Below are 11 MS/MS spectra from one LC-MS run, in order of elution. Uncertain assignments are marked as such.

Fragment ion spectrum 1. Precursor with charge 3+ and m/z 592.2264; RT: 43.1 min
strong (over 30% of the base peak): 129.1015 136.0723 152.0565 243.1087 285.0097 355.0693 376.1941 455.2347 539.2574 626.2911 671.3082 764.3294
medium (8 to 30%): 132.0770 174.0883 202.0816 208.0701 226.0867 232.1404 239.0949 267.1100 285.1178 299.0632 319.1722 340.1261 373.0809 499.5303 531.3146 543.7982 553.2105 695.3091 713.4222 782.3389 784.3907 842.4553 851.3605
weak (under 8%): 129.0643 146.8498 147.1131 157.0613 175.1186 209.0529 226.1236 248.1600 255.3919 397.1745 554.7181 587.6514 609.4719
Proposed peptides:
1. NQGGYGGSSSSS(+79.97)SYGSGR (80%)
2. NQGGYGGSSSS(+79.97)SSYGSGR (10%)
These differ only in where the modification sits.
What each peak is, taking the likeliest candidate: y1 175.1186, int. GGS 202.0816, y2 232.1404, b2 243.1087, y3 319.1722, b4-17 340.1261, y4 376.1941, y5 539.2574, y6 626.2911, y7-98 695.3091, y8-98 782.3389

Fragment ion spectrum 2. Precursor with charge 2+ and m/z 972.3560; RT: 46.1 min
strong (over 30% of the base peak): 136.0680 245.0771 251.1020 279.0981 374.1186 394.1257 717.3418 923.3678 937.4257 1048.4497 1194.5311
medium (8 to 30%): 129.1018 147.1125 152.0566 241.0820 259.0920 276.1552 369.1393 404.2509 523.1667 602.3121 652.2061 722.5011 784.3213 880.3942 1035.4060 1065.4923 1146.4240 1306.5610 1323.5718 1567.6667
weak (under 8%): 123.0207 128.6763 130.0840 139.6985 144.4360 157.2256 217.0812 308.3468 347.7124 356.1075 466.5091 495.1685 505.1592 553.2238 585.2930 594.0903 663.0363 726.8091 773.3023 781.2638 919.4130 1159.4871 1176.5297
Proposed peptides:
1. DYDEEEQGYDS(+79.97)EKEK (99%)
Formula: C77H111N18O39P | Species: Homo sapiens
What each peak is: y1-18 129.1018, y1-17 130.0840, y1 147.1125, int. DE-28 217.0812, int. EE-18 241.0820, int. DE 245.0771, a2 251.1020, int. EE 259.0920, y2 276.1552, b2 279.0981, int. DEE-18 356.1075, int. DEE 374.1186, b3 394.1257, y3 404.2509, b4-18 505.1592, b4 523.1667, y5-98 602.3121, b5 652.2061, y6-98 717.3418, y12-98(2+) 726.8091, b6 781.2638, y13-98(2+) 784.3213, y7-98 880.3942, precursor-98(2+) 923.3678, y8-98 937.4257, y8 1035.4060, y9-98 1065.4923, y9-17 1146.4240, y10-98 1194.5311, y11-98 1323.5718

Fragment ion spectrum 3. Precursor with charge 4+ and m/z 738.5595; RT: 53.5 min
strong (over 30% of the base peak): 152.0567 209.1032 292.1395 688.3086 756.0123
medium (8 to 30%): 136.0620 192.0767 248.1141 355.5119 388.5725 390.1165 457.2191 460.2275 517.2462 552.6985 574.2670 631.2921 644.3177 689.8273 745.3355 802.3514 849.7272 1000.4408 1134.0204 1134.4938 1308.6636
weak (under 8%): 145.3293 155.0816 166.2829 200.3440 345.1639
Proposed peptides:
1. AHT(+79.97)PT(+79.97)PGIYMGRPTHSGGGGGGGGGGGGGGGGR (40%)
2. AHT(+79.97)PTPGIYMGRPTHS(+79.97)GGGGGGGGGGGGGGGGR (25%)
3. AHT(+79.97)PTPGIYMGRPT(+79.97)HSGGGGGGGGGGGGGGGGR (10%)
4. AHT(+79.97)PTPGIY(+79.97)MGRPTHSGGGGGGGGGGGGGGGGR (10%)
These differ only in where the modification sits.
Species: Homo sapiens
What each peak is, taking the likeliest candidate: int. PG 155.0816, b2 209.1032, b3-98 292.1395, b3 390.1165, y6 460.2275, y7 517.2462, y8 574.2670, y9 631.2921, y10 688.3086, y11 745.3355, y12 802.3514, b9-98 1000.4408, y28-17(2+) 1134.0204

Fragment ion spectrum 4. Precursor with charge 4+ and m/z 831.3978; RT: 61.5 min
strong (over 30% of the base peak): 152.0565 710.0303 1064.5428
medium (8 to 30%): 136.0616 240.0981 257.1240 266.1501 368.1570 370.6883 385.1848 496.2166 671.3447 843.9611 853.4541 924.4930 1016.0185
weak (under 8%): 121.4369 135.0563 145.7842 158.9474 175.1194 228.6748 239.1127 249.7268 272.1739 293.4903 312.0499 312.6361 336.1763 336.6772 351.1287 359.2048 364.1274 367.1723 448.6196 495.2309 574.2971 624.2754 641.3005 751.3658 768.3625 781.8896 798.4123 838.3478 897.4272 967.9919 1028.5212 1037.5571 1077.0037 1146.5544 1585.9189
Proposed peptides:
1. QQQQQQQQQQQQQQHSAVLALS(+79.97)PSQSPR (90%)
Formula: C132H217N48O51P | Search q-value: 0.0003 | Species: Homo sapiens
What each peak is: y1 175.1194, b2-18 239.1127, b2-17 240.0981, b2 257.1240, y2 272.1739, y6(2+) 336.1763, y3 359.2048, b3-18 367.1723, b3-17 368.1570, y7-98(2+) 370.6883, b3 385.1848, b4-18 495.2309, b4-17 496.2166, y5 574.2971, b5-17 624.2754, b5 641.3005, y6 671.3447, y7 838.3478, y8-98 853.4541, b7 897.4272, y9-98 924.4930, y19-17(2+) 1077.0037

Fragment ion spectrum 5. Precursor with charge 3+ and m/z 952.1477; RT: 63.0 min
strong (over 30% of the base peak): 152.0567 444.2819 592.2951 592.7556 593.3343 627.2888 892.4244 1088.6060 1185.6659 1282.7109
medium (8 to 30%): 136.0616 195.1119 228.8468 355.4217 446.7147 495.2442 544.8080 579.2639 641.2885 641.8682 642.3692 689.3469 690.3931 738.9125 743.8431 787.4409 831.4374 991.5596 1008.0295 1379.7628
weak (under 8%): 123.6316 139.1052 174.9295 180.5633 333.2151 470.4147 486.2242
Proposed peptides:
1. VISHDRDS(+79.97)PPPPPPPPPPPQPQPSLK (75%)
2. VIS(+79.97)HDRDSPPPPPPPPPPPQPQPSLK (15%)
These differ only in where the modification sits.
Species: Homo sapiens
What each peak is, taking the likeliest candidate: int. PP 195.1119, y4 444.2819, b8-98(2+) 446.7147, b9-98(2+) 495.2442, y10(2+) 544.8080, b11-98(2+) 592.2951, b10(2+) 592.7556, y11(2+) 593.3343, b11(2+) 641.2885, y12(2+) 641.8682, b13-98(2+) 689.3469, y13(2+) 690.3931, y14(2+) 738.9125, y15(2+) 787.4409, b8-98 892.4244, y9 991.5596, y10 1088.6060, y11 1185.6659, y12 1282.7109, y13 1379.7628

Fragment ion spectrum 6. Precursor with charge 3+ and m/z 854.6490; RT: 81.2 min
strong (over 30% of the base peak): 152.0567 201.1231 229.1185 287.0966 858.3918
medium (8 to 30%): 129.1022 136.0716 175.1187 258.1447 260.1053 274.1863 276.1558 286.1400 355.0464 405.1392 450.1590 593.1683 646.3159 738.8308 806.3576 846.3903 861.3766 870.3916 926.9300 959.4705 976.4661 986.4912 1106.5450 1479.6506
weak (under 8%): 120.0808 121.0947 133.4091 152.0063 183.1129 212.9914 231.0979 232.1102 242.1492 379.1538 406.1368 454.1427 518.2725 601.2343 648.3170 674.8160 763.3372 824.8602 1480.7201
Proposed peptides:
1. DLGS(+79.97)TEDGDGTDDFLT(+79.97)DKEDEK (35%)
2. DLGSTEDGDGT(+79.97)DDFLT(+79.97)DKEDEK (30%)
3. DLGST(+79.97)EDGDGTDDFLT(+79.97)DKEDEK (25%)
These differ only in where the modification sits.
Species: Homo sapiens
What each peak is, taking the likeliest candidate: F immonium 120.0808, y1-18 129.1022, a2 201.1231, b2 229.1185, a3 258.1447, y2 276.1558, b3 286.1400, y5 648.3170, y7-98 846.3903, y8-98 959.4705, y9-98 1106.5450

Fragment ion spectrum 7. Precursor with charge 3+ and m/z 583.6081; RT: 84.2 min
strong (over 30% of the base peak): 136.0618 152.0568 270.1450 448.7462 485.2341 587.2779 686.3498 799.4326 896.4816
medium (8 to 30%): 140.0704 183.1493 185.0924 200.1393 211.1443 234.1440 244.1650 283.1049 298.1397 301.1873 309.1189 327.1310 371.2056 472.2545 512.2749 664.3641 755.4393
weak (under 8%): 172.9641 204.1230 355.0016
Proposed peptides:
1. ETNLDS(+79.97)LPLVDTHSK (50%)
2. ET(+79.97)NLDSLPLVDTHSK (45%)
These differ only in where the modification sits.
Species: Homo sapiens
What each peak is, taking the likeliest candidate: int. LP-28 183.1493, int. LP 211.1443, y2 234.1440, b3-18 327.1310, y3 371.2056, y8(2+) 448.7462, y4 472.2545, y5 587.2779, y6 686.3498, y7 799.4326, y8 896.4816

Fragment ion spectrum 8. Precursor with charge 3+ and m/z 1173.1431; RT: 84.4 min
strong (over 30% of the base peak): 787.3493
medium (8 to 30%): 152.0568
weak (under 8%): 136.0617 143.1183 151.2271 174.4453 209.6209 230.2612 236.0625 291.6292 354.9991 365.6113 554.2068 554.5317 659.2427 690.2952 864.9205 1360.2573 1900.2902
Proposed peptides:
1. AVSDWIDEQEKGSSEQAES(+79.97)DNMDVPPEDDSK (15%)
2. AVSDWIDEQEKGSS(+79.97)EQAESDNMDVPPEDDSK (15%)
3. AVSDWIDEQEKGS(+79.97)SEQAESDNMDVPPEDDSK (15%)
4. AVS(+79.97)DWIDEQEKGSSEQAESDNMDVPPEDDSK (15%)
These differ only in where the modification sits.
What each peak is, taking the likeliest candidate: a2 143.1183, int. PPEDD 554.2068, y6 690.2952, b7 787.3493

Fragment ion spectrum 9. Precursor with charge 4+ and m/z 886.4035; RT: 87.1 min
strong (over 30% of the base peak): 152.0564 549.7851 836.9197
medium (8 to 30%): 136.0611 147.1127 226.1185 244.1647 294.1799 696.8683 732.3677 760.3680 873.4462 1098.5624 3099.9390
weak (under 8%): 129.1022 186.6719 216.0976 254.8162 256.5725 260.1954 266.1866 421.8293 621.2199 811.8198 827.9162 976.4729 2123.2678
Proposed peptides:
1. DSSTSYTETKDPSSGQEVAT(+79.97)PPVPQLQVC(+57.02)EPK (20%)
2. DSSTSY(+79.97)TETKDPSSGQEVATPPVPQLQVC(+57.02)EPK (5%)
3. DSSTS(+79.97)YTETKDPSSGQEVATPPVPQLQVC(+57.02)EPK (5%)
4. DSS(+79.97)TSYTETKDPSSGQEVATPPVPQLQVC(+57.02)EPK (5%)
These differ only in where the modification sits.
What each peak is, taking the likeliest candidate: y1-18 129.1022, y1 147.1127, y2 244.1647, int. PPV 294.1799, y9(2+) 549.7851, y6 760.3680, y7 873.4462, y9 1098.5624

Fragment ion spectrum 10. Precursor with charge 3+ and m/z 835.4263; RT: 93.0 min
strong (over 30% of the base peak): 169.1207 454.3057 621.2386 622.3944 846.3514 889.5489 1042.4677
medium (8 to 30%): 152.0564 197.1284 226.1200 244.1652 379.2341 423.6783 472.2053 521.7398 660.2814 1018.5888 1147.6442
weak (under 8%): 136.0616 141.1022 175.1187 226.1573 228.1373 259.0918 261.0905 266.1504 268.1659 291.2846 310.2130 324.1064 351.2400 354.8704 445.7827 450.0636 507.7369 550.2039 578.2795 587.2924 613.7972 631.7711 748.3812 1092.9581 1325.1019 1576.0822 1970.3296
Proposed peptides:
1. RS(+79.97)PEAPQPVIAMEEPAVPAPLPK (99%)
Formula: C109H179N28O35PS | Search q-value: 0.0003 | Species: Homo sapiens
What each peak is: int. PV 197.1284, int. PQ 226.1200, y2 244.1652, int. EE 259.0918, int. ME 261.0905, int. PAP 266.1504, int. PAV 268.1659, int. PVI 310.2130, b2 324.1064, int. PAPL 379.2341, b7(2+) 423.6783, y4 454.3057, b8(2+) 472.2053, b9(2+) 521.7398, b4 550.2039, b10(2+) 578.2795, b11(2+) 613.7972, b5 621.2386, y6 622.3944, b7-98 748.3812, b7 846.3514, y9 889.5489, y10 1018.5888, b9 1042.4677, y11 1147.6442

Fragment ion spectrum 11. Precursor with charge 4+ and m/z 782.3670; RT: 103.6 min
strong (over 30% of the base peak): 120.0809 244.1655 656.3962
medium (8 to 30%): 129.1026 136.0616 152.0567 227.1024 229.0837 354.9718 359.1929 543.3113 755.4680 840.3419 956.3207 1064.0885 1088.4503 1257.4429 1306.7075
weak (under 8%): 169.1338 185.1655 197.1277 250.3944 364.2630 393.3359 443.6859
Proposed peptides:
1. KLDDDSDS(+79.97)PSFFEEKPEEPVVLALDPK (65%)
2. KLDDDS(+79.97)DSPSFFEEKPEEPVVLALDPK (20%)
These differ only in where the modification sits.
Species: Homo sapiens
What each peak is, taking the likeliest candidate: F immonium 120.0809, y1-18 129.1026, int. PV-28 169.1338, int. PV 197.1277, int. PE 227.1024, y2 244.1655, y3 359.1929, y5 543.3113, y6 656.3962, y7 755.4680, b8 956.3207, b18(2+) 1088.4503, y12 1306.7075

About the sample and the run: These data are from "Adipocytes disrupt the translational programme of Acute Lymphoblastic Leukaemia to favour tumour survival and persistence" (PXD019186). The sample is from Homo sapiens. The study asks how bone marrow adipocytes change the signalling of acute lymphoblastic leukaemia cells. Nalm-6 cells were co-cultured with 3T3-L1 adipocytes or pre-adipocytes for 24 or 72 h, then profiled by label-free phosphoproteomics. There were two biological replicates per condition, each injected twice. enzyme=trypsin. Which instrument? Q Exactive.